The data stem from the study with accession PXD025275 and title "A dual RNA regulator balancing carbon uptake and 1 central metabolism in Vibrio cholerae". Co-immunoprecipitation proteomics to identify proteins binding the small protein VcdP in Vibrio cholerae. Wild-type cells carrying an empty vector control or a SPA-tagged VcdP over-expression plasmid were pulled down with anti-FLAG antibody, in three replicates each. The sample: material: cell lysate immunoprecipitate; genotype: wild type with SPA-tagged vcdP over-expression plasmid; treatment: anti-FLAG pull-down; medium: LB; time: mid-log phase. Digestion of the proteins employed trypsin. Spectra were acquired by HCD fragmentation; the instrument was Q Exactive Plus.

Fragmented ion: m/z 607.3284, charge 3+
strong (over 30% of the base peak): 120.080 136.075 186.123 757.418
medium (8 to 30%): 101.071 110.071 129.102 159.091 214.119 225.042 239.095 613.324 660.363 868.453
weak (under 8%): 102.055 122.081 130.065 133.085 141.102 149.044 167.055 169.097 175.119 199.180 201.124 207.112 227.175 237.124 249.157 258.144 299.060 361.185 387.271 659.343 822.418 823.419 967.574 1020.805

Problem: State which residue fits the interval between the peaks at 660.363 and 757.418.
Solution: Gap: 97.055 | Match: proline (P) | Residue mass: 97.053

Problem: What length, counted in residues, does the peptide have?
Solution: 16 residues long.

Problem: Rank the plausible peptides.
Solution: NVFLGQYLQPGTDIVR
How sure: very strong
Could also be: nothing close

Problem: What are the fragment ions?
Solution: {"101.07": "Q immonium", "120.08": "F immonium", "136.08": "Y immonium", "175.12": "y1+", "186.12": "a2+", "214.12": "b2+", "361.19": "b3+", "387.27": "y3+", "659.34": "b6+", "660.36": "y6+", "757.42": "y7+", "822.42": "b7+", "868.45": "y8-NH3+"}

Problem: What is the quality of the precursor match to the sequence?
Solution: The calculated m/z comes out at 607.3282, for an error of +0.3 ppm.

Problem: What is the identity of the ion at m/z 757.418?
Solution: Ion y7+ is the peak at m/z 757.418: the last 7 residues (PGTDIVR), charge 1+.

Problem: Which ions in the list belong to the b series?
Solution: b2, b3, b6 and b7.

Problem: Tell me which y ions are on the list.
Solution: y1, y3, y6 and y7.